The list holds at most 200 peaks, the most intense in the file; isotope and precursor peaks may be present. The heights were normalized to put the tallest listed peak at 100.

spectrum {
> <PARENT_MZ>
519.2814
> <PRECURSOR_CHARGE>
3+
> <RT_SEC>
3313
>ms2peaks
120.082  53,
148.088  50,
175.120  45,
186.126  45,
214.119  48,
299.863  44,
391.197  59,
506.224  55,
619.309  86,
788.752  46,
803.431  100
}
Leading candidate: NVIDPTLALLDSER - 0.90
Elemental formula: C67H114N18O24
Explained intensity: 69%
Protein's organism: Trichoplusia ni
Observed mass: 1554.822 Da
Peaks accounted for:
175.120,y1
391.197,y3
506.224,y4
619.309,y5
803.431,y7
214.119,b2
186.126,a2

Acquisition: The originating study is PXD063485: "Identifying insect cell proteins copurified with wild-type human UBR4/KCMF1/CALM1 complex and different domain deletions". The sample material stems from Trichoplusia ni. Recorded for this sample: strain: High Five cells; material: purified recombinant human UBR4/KCMF1/CALM1 complex with copurified insect proteins; extract: HisTrap affinity and size-exclusion purification. Peptides were generated by digestion with trypsin. Instrument: Orbitrap Exploris 480, HCD.